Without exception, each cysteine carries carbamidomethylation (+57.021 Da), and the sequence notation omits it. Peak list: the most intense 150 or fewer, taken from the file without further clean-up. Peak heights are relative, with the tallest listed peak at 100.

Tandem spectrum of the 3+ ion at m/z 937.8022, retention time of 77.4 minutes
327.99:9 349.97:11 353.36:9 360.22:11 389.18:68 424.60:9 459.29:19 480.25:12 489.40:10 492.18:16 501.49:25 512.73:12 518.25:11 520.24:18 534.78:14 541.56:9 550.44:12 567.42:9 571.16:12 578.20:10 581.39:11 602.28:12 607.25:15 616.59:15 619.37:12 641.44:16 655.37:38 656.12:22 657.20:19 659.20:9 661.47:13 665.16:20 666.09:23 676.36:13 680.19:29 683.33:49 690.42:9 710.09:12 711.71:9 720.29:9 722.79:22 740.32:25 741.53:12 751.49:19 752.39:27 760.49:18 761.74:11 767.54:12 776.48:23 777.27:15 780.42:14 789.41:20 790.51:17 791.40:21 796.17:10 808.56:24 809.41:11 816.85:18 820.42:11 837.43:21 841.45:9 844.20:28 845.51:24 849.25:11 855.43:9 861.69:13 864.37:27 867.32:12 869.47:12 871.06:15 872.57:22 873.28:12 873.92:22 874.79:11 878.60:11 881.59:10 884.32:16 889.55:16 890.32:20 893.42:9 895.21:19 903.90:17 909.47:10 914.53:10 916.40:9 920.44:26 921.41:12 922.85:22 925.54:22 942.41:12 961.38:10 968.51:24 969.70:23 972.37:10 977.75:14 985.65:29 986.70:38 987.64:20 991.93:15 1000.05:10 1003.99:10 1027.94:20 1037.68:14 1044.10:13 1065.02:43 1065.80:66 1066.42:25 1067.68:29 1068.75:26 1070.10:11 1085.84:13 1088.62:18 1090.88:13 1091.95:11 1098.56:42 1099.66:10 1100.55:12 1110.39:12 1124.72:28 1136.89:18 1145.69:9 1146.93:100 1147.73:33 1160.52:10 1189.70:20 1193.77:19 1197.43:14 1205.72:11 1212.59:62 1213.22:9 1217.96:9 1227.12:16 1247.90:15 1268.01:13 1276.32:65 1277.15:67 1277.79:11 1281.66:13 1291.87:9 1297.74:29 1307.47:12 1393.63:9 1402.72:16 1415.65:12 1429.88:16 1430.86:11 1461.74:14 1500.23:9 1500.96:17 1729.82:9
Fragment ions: 616.59 is y6 | 666.09 is y12^2 | 873.28 is y16^2 | 1065.02 is y20^2 | 1146.93 is y21^2 | 1212.59 is y22^2 | 1276.32 is y23^2 | 389.18 is b3 | 520.24 is b4 | 683.33 is b5 | 740.32 is b6 | 869.47 is b7 | 968.51 is b8 | 895.21 is b16^2 | 1098.56 is b19^2 | 655.37 is a5 | 808.56 is y15^2 or y22^3
Best candidate: FIQMYGEVVEGIDAHVYEDALTALK [0.99]
Modifications: none
Formula: C128H195N29O40S
Theoretical neutral mass: 2810.3837 Da
Share of listed intensity explained: 23%
Bond coverage: 11 of 24
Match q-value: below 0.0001
Neutral mass: 2810.385 Da

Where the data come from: In terms of species, the sample is from Cutibacterium granulosum DSM 20700. The peptides result from digestion with trypsin. Acquired on Orbitrap Fusion Lumos with CID. Low-resolution MS/MS; allow 0.5 m/z on fragment masses.